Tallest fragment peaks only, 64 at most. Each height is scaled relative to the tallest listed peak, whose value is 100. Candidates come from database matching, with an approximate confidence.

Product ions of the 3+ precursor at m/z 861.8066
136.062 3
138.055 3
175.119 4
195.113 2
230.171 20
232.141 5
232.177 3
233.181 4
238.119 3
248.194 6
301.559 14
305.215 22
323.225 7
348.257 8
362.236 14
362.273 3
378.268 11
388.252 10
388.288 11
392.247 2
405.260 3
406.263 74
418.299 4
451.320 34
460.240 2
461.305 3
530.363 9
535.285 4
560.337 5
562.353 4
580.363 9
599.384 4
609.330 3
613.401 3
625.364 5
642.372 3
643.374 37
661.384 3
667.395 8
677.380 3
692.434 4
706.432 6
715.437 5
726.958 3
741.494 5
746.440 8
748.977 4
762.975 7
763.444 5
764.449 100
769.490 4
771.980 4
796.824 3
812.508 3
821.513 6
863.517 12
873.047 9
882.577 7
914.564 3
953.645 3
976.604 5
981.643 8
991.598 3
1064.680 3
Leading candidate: [TMTpro]-TPGT[Phospho]PK[TMTpro]S[Phospho]GILVPSEK[TMTpro]
ID confidence: almost certain, 99%
Chemical formula: C91[13C]21H192N20[15N]6O37P2 | Monoisotopic mass: 2582.3944 Da | Precursor error: +1.4 ppm | Organism: Mus musculus | Measured neutral mass: 2582.398 Da | Stretches of unproven order: P2-G3, T4-I9
Assignments: {"y1": 451.320, "y2": 580.363, "y3": 667.395, "y4": 764.449, "y5": 863.517, "y6": 976.604, "b1": 406.263, "b3": 560.337, "y2-H2O": 562.353, "y4-H2O": 746.440, "y11-H3PO4++": 873.047, "b4-H3PO4": 643.374, "a1": 378.268, "int(PK[TMTpro])": 530.363, "tag ion": 305.215}

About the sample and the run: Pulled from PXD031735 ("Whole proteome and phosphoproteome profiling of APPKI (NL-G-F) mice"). The sample material stems from Mus musculus. Experimental condition: material: brain. Proteins were proteolysed with trypsin. Fragment spectra were generated by HCD and measured on Q Exactive HF.